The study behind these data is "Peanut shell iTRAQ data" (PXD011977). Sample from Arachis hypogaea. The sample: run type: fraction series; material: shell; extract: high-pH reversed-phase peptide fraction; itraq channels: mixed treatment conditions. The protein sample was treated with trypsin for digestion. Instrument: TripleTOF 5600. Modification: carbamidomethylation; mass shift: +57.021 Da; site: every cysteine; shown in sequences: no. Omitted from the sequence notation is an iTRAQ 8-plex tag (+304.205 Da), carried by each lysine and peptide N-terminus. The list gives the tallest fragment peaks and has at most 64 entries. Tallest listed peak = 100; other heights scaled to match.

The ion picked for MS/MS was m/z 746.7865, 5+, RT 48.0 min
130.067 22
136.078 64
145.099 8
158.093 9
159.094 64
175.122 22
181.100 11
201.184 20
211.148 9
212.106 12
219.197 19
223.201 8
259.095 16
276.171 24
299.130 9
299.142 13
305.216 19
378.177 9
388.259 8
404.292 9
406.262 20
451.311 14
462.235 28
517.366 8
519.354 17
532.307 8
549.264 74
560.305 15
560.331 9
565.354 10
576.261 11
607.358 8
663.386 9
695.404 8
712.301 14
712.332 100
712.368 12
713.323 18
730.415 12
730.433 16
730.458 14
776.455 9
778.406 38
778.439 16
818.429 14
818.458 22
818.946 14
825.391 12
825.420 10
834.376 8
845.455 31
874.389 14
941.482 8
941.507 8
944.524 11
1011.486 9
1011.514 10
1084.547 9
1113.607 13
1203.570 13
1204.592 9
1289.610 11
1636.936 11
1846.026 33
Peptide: TIGSDYFDKPLPNSPTVYDWLYSGETR
Confidence: 99%
Could also be: n/a
Modifications: only the fixed ones
Bond coverage: 16 of 26
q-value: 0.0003
Protein match: Auxin-repressed protein (Ahy_A03g011537, A0A445DR17)
Location: 91-117
Protein's organism: Arachis hypogaea
Residues the ladder does not order: G3-S4, F7-D8, P10-L11, P12-V17, Y18-D19, G24-E25
Matched peaks:
y6	712.33
y5	549.26
immonium Y	136.08
immonium W	159.09
b11	1846.03
y4	462.24
y2	276.17
y1	175.12
b9(2+)	818.46
b1	406.26
tag ion	305.22
b2	519.35
b5	778.44
b8	1203.57
internal PN	212.11
y10	1289.61
y7	825.42
b4	663.39
y1-17	158.09
y8	1011.49
b6	941.48
internal FDK	695.40